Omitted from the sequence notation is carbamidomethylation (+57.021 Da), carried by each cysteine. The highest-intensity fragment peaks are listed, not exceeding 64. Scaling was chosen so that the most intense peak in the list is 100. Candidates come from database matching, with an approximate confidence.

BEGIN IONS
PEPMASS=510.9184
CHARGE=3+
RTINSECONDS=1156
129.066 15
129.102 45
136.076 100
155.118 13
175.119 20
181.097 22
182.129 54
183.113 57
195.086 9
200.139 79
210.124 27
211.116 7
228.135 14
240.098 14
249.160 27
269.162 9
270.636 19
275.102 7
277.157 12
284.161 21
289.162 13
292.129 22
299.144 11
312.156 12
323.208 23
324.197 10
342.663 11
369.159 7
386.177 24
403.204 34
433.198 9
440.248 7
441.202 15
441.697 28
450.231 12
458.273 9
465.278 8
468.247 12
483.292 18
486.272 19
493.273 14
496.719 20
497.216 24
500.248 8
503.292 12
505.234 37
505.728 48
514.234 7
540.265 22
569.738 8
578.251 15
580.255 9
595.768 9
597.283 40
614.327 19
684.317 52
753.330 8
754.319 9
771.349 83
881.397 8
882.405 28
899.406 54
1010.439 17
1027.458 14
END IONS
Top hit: QVLYQQSSGHNNR
Chance of being right: 99%
PTMs: none; Calculated monoisotopic mass: 1529.7335 Da; Precursor mass error: -0.1 ppm; Source protein: Mammalian ependymin-related protein 1 (Epdr1, Q99M71); Position in protein: 52-64
Peak annotations:
imm. Y	136.076
y1	175.119
internal-GH	195.086
a2	200.139
b2-H2O	210.124
b2	228.135
internal-LY-CO	249.160
y4++	270.636
internal-LY	277.157
y2	289.162
internal-YQ	292.129
y5++	299.144
b3-H2O	323.208
y6++	342.663
y7++	386.177
y3	403.204
y8-H2O++	441.202
y8-NH3++	441.697
b4-H2O	486.272
y9-NH3++	505.728
y9++	514.234
y4	540.265
y5-NH3	580.255
y10++	595.768
y5	597.283
b5-H2O	614.327
y6	684.317
y7-H2O	753.330
y7-NH3	754.319
y7	771.349
y8-H2O	881.397
y8	899.406
y9-NH3	1010.439
y9	1027.458

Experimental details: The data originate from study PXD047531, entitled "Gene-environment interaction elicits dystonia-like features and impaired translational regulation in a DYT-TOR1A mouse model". Organism(s): Mus musculus. Experimental condition: material: cerebral cortex; treatment: naive (no nerve injury); fraction: 5. The enzyme used for digestion was trypsin. Run on Orbitrap Fusion, fragmented with HCD.